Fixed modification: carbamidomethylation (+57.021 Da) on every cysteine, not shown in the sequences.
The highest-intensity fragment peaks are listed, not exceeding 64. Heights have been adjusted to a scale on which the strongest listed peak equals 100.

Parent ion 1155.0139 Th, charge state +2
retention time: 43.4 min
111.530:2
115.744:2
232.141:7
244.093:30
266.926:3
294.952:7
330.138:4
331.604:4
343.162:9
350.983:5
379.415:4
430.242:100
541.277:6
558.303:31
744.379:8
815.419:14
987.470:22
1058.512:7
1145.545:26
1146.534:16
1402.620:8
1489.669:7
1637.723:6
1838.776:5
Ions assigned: y2 +GR (232.141) | y4 +PT (430.242) | y5 +Q (558.303) | y6 +W (744.379) | y7 +A (815.419) | y9 +GD (987.470) | y10 +A (1058.512) | y11 +S (1145.545) | y14 +SEQ (1489.669) | b3 +DGA (244.093) | b4 +V (343.162) | y5-NH3 (541.277)
Rank 1: DGAVQNSFSEQSAGDAWQPTGR with an M+1 precursor (favoured) / DGAVQN[Deamidated]SFSEQSAGDAWQPTGR (outside chance)
A deamidated peptide is hard to tell from a heavier isotope of the unmodified one.
Taxon: Homo sapiens; Neutral mass: 2308.013 Da (M+1 peak)

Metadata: The sample material stems from Homo sapiens. enzyme=trypsin. Fragmentation type: HCD.